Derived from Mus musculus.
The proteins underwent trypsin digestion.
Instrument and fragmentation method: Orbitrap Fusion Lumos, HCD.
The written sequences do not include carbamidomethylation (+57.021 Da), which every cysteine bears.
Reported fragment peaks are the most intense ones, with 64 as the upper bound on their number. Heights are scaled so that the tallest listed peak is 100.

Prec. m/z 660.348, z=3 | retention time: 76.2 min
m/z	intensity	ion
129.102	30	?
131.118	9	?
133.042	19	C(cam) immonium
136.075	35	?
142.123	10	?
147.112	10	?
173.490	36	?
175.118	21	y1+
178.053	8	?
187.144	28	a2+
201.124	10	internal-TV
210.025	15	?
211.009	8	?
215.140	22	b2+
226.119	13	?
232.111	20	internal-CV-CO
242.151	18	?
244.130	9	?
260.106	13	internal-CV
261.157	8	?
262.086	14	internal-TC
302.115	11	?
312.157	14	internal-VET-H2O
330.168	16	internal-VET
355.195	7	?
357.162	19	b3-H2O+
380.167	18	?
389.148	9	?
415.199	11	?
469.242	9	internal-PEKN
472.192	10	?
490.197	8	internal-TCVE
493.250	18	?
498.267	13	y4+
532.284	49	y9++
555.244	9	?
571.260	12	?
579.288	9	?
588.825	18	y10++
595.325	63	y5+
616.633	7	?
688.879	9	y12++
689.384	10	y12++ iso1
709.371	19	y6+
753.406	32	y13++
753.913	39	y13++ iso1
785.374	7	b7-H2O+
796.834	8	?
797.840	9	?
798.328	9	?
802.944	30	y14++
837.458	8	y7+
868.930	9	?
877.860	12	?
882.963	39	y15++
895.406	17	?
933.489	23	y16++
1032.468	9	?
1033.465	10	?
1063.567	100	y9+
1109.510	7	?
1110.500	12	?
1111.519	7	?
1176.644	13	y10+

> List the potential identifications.
1. ITCVETVIPEKNPPPER: 0.99

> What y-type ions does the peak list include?
y1, y4, y5, y6, y7, y9, y10, y12, y13, y14, y15 and y16.

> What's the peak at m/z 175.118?
What appears at m/z 175.118 is y1+, namely the last residue (R), charge 1+.

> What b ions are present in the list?
b2.